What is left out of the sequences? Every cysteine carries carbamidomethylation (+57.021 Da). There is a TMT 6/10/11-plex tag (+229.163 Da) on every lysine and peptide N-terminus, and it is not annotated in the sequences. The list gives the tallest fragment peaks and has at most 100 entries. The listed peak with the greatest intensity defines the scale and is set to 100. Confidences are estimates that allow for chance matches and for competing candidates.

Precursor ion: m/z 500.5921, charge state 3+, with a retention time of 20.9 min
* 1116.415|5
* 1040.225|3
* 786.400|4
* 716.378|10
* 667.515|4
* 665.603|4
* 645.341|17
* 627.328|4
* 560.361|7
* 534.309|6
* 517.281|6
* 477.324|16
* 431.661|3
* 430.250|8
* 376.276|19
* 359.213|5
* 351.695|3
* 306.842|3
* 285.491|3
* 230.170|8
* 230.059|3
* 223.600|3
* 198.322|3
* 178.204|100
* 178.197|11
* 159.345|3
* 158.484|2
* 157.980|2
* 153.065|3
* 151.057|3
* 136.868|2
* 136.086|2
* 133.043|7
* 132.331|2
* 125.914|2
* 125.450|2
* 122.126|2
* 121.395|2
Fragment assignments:
376.276 y1
477.324 y2
359.213 b1
430.250 b2
517.281 b3
645.341 b4
716.378 b5
560.361 y3-CH4SO
627.328 b4-H2O
133.043 C(cam) immonium
230.170 tag ion
Candidate sequences:
  EASQACM(+15.99)TK, probability 0.99
PTMs: oxidation on M7; Chemical formula: C55[13C]8H108N14[15N]2O21S2; Theoretical neutral mass: 1498.7525 Da; Share of listed intensity explained: 37%; Bond coverage: 7 of 8; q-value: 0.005; From protein: Ankyrin-1 (Ank1, Q02357); Location: 522-530; Order taken from the database: C6-M7

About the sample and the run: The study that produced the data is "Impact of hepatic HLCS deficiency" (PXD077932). Material from Mus musculus was analysed. Recorded for this sample: run type: fraction series; material: liver; genotype: Hlcs floxed; time: 24 h fasted; tmt mix: eGFP-injected control and iCre-injected Hlcs liver knockout; fraction: 20. Protease used: trypsin. Which instrument and fragmentation? Orbitrap Fusion Lumos and HCD.